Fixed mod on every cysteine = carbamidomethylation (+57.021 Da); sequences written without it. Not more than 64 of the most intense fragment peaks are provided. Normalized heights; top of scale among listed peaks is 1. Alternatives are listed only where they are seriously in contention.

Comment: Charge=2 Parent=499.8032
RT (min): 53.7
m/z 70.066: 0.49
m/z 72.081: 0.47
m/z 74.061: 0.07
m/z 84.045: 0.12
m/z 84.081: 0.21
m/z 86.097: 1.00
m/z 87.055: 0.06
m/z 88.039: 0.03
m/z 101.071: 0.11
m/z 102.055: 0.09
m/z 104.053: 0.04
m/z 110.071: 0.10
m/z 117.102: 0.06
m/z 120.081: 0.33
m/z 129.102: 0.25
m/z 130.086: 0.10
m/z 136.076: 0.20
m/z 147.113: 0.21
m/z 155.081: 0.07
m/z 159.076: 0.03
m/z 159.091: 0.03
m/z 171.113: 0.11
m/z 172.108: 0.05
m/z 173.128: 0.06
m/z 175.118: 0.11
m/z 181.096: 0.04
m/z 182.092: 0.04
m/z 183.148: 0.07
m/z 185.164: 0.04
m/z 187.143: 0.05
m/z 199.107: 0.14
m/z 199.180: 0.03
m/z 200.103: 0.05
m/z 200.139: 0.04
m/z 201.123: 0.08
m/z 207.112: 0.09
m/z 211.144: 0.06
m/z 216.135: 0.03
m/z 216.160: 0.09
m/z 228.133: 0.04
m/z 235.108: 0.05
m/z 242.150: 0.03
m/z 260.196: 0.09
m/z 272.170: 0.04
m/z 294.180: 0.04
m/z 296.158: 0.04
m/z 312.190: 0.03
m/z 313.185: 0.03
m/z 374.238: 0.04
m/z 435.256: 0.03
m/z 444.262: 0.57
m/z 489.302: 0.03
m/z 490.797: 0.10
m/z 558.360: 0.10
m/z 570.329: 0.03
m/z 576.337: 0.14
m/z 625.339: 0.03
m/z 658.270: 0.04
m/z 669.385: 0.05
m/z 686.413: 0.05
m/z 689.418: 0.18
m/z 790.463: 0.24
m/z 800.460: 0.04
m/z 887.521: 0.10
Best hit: QALQALNLK, probability 99%
Elemental formula: C44H79N13O13; Precursor mass error: -0.2 ppm; Matched intensity: 36%; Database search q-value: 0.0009; Measured neutral mass: 997.592 Da
Fragment matches:
imm. Q-17	84.045
imm. K-17	84.081
imm. L/I	86.097
imm. N	87.055
a1	101.071
y1-18	129.102
y1-17	130.086
y1	147.113
a2	172.108
b2-18	182.092
b2	200.103
y2	260.196
b3-17	296.158
b3	313.185
y3	374.238
p-18^2	490.797
y5	558.360
y6-17	669.385
y6	686.413

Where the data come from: Proteins were subjected to digestion with trypsin. Peptides were fragmented with HCD and the spectra were recorded on Q Exactive HF-X.